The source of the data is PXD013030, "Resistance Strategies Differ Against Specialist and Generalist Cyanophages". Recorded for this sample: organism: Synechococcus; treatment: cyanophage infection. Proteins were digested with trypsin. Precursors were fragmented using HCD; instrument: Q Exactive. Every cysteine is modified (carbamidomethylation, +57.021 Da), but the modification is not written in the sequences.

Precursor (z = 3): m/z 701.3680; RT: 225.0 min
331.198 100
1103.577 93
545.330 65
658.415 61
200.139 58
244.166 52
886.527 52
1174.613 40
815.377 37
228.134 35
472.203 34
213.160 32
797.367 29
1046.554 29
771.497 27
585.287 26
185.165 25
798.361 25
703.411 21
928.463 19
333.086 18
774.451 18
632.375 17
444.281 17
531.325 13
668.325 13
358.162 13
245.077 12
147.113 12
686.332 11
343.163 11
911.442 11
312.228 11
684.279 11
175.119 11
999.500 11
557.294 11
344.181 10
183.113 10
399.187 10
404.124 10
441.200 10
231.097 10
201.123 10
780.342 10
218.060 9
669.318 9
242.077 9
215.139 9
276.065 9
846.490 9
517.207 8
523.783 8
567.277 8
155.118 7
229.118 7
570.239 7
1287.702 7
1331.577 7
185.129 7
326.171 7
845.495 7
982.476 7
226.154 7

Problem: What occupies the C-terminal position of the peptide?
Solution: Residue: lysine (K).

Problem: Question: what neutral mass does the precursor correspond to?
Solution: Taking the proton mass 1.00728 off the m/z and then multiplying by 3 gives 2101.082 Da.

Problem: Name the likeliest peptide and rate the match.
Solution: NLDEITELAGCDLLTISPK (good)

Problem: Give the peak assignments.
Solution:
y1	147.113
internal IS-H2O	183.113
internal LA	185.129
a2	200.139
internal IS	201.123
internal IT	215.139
internal GC	218.060
y2-H2O	226.154
b2	228.134
internal LD	229.118
internal TE	231.097
y2	244.166
internal DE	245.077
internal CD	276.065
internal EIT-H2O	326.171
y3	331.198
internal GCD	333.086
b3	343.163
internal EIT	344.181
internal LDE	358.162
internal AGCD	404.124
y4	444.281
b4	472.203
y9(2+)	523.783
y5	545.330
a5	557.294
b5-H2O	567.277
b5	585.287
y6	658.415
b6-H2O	668.325
b6	686.332
y7	771.497
b7-H2O	797.367
b7	815.377
y8	886.527
b8-NH3	911.442
b8	928.463
b9-NH3	982.476
b9	999.500
y9	1046.554
y10	1103.577
y11	1174.613
y12	1287.702
b12	1331.577

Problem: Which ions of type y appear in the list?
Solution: y1, y2, y3, y4, y5, y6, y7, y8, y9, y10, y11 and y12.

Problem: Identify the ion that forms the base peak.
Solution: The identity of the m/z 331.198 peak is y3: the last 3 residues (SPK), charge 1+.

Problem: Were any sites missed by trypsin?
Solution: No missed sites.